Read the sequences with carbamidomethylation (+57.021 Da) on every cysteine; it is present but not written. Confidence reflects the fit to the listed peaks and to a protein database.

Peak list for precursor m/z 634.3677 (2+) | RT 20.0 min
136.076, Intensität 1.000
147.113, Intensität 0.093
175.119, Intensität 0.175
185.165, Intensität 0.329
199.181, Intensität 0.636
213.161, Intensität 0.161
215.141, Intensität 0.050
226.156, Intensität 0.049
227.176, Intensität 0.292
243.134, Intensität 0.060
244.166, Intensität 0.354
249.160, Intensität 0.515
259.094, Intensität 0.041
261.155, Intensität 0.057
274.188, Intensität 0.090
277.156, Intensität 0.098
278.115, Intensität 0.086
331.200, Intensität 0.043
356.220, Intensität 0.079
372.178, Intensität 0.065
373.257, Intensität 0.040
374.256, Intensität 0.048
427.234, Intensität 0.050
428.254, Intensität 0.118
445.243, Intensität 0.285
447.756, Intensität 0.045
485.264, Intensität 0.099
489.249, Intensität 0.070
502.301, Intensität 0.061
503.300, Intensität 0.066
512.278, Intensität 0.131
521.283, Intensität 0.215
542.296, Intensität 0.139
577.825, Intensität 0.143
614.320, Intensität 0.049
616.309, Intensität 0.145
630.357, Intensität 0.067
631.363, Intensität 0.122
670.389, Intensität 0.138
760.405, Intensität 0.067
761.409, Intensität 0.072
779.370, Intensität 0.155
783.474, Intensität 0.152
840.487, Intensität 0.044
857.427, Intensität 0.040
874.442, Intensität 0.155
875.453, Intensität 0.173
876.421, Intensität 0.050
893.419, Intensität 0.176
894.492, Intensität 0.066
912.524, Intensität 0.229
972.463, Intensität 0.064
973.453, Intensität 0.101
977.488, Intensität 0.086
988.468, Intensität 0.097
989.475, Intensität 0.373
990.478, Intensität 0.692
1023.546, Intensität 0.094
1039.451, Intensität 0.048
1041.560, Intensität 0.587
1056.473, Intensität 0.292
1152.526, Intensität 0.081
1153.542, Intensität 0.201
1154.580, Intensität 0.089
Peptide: IIEELKNPSPK, probability 0.99
Chemical formula: C57H98N14O18; Error: +2.0 ppm; Matched intensity: 36%; Measured neutral mass: 1266.721 Da; Order not fixed by the main ion series: none
Fragment ions: 147.113 y1 | 199.181 a2 | 226.156 y2-H2O | 227.176 b2 | 244.166 y2 | 331.200 y3 | 356.220 b3 | 372.178 internal-IEE | 427.234 internal-KNPS | 428.254 y4 | 447.756 y8-H2O^2+ | 485.264 b4 | 512.278 y9-H2O^2+ | 521.283 y9^2+ | 542.296 y5 | 577.825 y10^2+ | 670.389 y6 | 783.474 y7 | 840.487 b7 | 912.524 y8 | 1023.546 y9-H2O | 1041.560 y9
Probable second peptide in the scan: LYDNEQEVVR (2+), giving 175.119 y1 | 274.188 y2 | 277.156 b2 | 373.257 y3 | 502.301 y4 | 630.357 y5 | 988.468 y8

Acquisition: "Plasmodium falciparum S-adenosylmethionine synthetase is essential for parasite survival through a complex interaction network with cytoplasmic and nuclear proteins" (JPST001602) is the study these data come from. Biotin labelling (50 µM); streptavidin bead enrichment; SP3 tryptic digestion; nanoLC on HSS-T3 C18 with a 40-min gradient; Orbitrap Exploris 480 positive-mode DDA Top10; label-free quantification in MaxQuant; three technical replicates. The sample: organism: Plasmodium falciparum; strain: NF54; extract: streptavidin pull-down of biotinylated proteins; method: nanoLC-MS/MS Orbitrap Exploris 480 DDA positive mode. Peptides were produced with trypsin as the protease. The fragmentation method was HCD.